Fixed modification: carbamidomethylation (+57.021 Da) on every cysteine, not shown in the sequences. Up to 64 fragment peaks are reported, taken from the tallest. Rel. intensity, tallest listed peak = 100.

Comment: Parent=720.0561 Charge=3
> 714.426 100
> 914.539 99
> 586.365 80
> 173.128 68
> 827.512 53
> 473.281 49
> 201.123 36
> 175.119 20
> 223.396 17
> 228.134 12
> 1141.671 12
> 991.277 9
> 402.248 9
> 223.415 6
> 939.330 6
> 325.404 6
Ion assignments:
175.119 y(1)
402.248 y(3)
473.281 y(4)
586.365 y(5)
714.426 y(6)
827.512 y(7)
914.539 y(8)
1141.671 y(10)
201.123 b(2)
173.128 a(2)
228.134 int LN
Top hit: SLETCLEALNLSIQLANIR, secure
Chemical formula: C92H160N26O31S
Backbone bonds with an ion: 9 of 18
Stretches of unproven order: S1-L2, E3-L9, N10-L11, N17-I18

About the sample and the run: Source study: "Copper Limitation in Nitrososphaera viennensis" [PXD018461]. Source species: Nitrososphaera viennensis EN76. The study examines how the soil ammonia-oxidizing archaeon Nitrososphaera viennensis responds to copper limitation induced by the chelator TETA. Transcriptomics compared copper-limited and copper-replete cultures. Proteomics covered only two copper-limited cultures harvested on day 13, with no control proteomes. Experimental condition: strain: EN76; material: cells; treatment: copper limitation (TETA chelator); time: 13 days; extract: TRIzol protein extract. The digesting enzyme was trypsin. Instrument of acquisition: Q Exactive Plus. Note that fragments of known charge are reported as if singly charged.